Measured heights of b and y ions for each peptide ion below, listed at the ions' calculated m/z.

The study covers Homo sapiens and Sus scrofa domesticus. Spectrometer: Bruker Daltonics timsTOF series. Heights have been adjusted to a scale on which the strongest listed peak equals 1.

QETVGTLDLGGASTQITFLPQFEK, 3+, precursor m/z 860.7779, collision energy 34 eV
1458.707|0.08 = b15
1250.678|0.86 = y10
1142.569|0.10 = b12
1122.619|0.35 = y9
1014.510|0.46 = b10
1009.535|0.37 = y8
983.020|0.91 = y18^2+
957.489|0.50 = b9
908.488|0.45 = y7
844.405|0.57 = b8
761.419|0.58 = y6
729.378|0.55 = b7
676.366|0.65 = y11^2+
648.335|1.00 = y5
616.294|0.85 = b6
561.813|0.77 = y9^2+
505.271|0.48 = y8^2+
458.225|0.56 = b4
423.224|0.27 = y3
359.156|0.71 = b3

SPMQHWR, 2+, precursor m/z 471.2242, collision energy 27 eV
854.409|0.40 = y6
757.356|1.00 = y5
626.316|0.79 = y4
581.250|0.40 = b5
498.257|0.54 = y3
444.191|0.27 = b4
361.198|0.43 = y2

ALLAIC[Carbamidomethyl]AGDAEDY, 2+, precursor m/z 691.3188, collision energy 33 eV
956.487|0.49 = b10
900.304|0.34 = y8
885.450|0.34 = b9
740.273|0.54 = y7
713.401|0.56 = b7
669.236|0.53 = y6
642.364|0.51 = b6
482.334|1.00 = b5
426.151|0.79 = y3
369.250|0.70 = b4
298.213|0.64 = b3
297.108|0.72 = y2

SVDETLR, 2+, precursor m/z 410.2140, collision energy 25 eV
732.389|0.10 = y6
633.320|1.00 = y5
518.293|0.24 = y4
389.251|0.15 = y3
288.203|0.16 = y2

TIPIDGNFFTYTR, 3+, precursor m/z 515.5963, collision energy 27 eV
1120.506|0.38 = y9
1005.479|0.36 = y8
711.367|0.69 = b7
687.346|0.98 = y5
665.825|0.72 = y11^2+
617.299|0.53 = y10^2+
540.303|0.50 = b5
540.278|0.66 = y4
439.230|0.43 = y3
417.711|0.58 = y6^2+
312.192|1.00 = b3

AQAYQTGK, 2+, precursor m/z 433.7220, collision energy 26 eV
795.400|1.00 = y7
667.341|0.82 = y6
596.304|0.63 = y5
433.241|0.11 = y4
305.182|0.59 = y3
200.103|0.62 = b2

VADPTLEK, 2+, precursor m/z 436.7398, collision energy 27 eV
773.404|1.00 = y7
702.367|0.76 = y6
597.324|0.25 = b6
587.340|0.56 = y5
490.287|0.47 = y4
389.239|0.84 = y3

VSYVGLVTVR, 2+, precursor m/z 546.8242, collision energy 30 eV
993.573|0.21 = y9
906.541|0.10 = y8
743.477|0.19 = y7
644.409|1.00 = y6
619.345|0.07 = b6
587.388|0.13 = y5
506.261|0.20 = b5
474.303|0.22 = y4
375.235|0.18 = y3
350.171|0.16 = b3
274.187|0.25 = y2